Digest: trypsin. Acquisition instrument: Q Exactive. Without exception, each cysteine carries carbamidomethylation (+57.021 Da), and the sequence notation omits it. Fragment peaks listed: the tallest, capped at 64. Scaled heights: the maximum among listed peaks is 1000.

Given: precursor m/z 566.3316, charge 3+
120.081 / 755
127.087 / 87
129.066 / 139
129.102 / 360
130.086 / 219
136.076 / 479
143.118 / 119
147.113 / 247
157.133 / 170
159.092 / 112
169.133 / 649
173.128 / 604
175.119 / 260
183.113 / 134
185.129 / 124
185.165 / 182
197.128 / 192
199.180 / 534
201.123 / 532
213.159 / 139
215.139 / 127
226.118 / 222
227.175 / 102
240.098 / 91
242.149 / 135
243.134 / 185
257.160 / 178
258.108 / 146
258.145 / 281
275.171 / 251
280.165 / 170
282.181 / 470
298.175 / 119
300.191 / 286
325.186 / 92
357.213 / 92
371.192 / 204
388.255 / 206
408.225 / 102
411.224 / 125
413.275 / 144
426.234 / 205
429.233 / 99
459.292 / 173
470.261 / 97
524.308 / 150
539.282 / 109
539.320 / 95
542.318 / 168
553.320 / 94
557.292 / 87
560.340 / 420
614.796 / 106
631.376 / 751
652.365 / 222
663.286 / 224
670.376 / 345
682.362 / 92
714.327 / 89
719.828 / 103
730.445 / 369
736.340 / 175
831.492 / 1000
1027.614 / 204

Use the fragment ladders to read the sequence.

The precursor is at m/z 566.3316, its charge is 3+, and its neutral mass is 1695.973 Da.

Start at 19.018 (water plus a proton) and follow the y series from the C-terminus:
y1 147.113: +128.095 = K
y2 275.171: +128.058 = Q
y3 388.255: +113.084 = L/I
y4 459.292: +71.037 = A
y5 560.340: +101.048 = T
y6 631.376: +71.036 = A
y7 730.445: +99.069 = V
y8 831.492: +101.047 = T
y10 1027.614: +196.122 = a gap that fits P + V (order open)
Subtracting the last y ion from MH+: 669.37 = an unassigned stretch

Start at 1.007 (a proton) and follow the b series from the N-terminus:
b2 201.123: +200.116 = a gap that fits L/I + S, or T + V (order open)
b3 300.191: +99.068 = V
b4 413.275: +113.084 = L/I
b5 542.318: +129.043 = E
b6 670.376: +128.058 = Q

That gives (200.116 Da)VLEQ(196.122 Da)TVATALQK; these steps do not settle the rest. L stands for leucine or isoleucine, which have the same mass.

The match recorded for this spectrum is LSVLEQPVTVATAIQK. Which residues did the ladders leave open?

LS accounts for the 200.116 gap (calc. 200.116).
PV accounts for the 196.122 gap (calc. 196.121).
Whole peptide: calculated 1695.977 Da, measured 1695.973.

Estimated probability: 0.99
Assigned peaks: 129.102 = y1-H2O, 130.086 = y1-NH3, 147.113 = y1, 157.133 = internal-AI-CO, 169.133 = internal-PV-CO, 173.128 = a2, 183.113 = b2-H2O, 185.129 = internal-AI, 185.165 = internal-VL-CO, 197.128 = internal-PV, 201.123 = b2, 213.159 = internal-VL, 215.139 = internal-LE-CO, 226.118 = internal-QP, 240.098 = internal-EQ-H2O, 242.149 = internal-IQ, 243.134 = internal-LE, 257.160 = y2-H2O, 258.108 = internal-EQ, 258.145 = y2-NH3, 275.171 = y2, 280.165 = internal-PVT-H2O, 282.181 = b3-H2O, 298.175 = internal-PVT, 300.191 = b3, 325.186 = internal-QPV, 357.213 = y7-NH3(2+), 371.192 = internal-LEQ, 388.255 = y3, 413.275 = b4, 426.234 = internal-QPVT, 429.233 = internal-SVLE, 459.292 = y4, 470.261 = internal-VLEQ, 524.308 = b5-H2O, 542.318 = b5, 560.340 = y5, 631.376 = y6, 652.365 = b6-H2O, 670.376 = b6, 730.445 = y7, 831.492 = y8, 1027.614 = y10